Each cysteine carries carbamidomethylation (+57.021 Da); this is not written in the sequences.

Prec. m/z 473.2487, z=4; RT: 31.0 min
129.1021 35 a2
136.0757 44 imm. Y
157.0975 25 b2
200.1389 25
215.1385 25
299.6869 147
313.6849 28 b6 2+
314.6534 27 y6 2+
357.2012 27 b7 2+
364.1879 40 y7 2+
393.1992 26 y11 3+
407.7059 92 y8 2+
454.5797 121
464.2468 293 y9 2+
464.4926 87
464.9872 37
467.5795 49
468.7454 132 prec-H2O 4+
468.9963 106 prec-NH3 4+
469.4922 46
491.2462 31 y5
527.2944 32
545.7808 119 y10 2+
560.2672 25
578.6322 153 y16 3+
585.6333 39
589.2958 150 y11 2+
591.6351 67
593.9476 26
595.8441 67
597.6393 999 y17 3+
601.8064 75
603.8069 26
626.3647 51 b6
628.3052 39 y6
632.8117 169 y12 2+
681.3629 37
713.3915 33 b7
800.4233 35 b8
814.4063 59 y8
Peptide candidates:
* VGERALSSYISVHAESGK (prob. 99%)
Mods: none
Elemental formula: C81H132N24O28
Calculated monoisotopic mass: 1888.9643 Da
Error: +0.7 ppm
Stretches of unproven order: E3-L6, A14-K18

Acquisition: Sample conditions: run type: standard. Frag. method: HCD. Sample: chemically synthesised peptides.